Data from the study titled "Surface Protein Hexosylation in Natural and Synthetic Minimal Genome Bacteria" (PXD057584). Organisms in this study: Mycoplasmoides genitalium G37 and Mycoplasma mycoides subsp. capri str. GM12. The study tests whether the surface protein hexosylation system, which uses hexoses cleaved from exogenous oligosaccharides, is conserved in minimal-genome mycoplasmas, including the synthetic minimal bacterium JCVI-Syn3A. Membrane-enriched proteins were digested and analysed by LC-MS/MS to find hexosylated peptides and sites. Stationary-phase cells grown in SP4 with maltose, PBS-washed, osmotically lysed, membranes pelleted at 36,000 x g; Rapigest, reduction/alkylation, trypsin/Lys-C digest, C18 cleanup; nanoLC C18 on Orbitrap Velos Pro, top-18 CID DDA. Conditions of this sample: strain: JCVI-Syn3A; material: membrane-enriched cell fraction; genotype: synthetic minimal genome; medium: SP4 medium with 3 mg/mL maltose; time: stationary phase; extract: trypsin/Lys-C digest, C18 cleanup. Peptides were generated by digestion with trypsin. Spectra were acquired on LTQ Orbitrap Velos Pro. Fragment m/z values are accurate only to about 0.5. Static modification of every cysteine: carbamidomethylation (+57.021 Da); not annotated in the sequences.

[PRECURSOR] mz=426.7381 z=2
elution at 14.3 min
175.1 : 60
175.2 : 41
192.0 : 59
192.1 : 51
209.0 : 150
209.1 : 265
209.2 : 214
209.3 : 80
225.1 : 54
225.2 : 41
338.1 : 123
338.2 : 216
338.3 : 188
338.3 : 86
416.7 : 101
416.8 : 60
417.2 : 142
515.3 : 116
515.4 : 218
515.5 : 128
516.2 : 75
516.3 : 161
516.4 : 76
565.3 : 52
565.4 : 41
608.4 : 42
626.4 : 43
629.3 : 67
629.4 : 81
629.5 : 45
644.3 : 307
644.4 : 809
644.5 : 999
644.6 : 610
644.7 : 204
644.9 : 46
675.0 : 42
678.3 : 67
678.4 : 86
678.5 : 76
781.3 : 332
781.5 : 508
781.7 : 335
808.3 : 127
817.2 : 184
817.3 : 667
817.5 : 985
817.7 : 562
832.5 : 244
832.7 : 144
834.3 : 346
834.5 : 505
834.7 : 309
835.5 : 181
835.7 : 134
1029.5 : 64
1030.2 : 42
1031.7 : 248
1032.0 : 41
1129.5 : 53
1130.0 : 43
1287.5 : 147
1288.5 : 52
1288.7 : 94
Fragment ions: 644.5 (y5), 781.5 (y6), 209.1 (b2), 515.4 (y4), 338.2 (b3), 678.4 (b6), 175.1 (y1), 565.3 (b5), 626.4 (y5-H2O)
Peptide call: AHEQVIR
Match confidence: very likely, 90%
Formula: C36H61N13O11 | Monoisotopic mass: 851.4613 Da | Error: +0.3 ppm | Bonds covered: 5 of 6 | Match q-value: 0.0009 | Neutral mass: 851.462 Da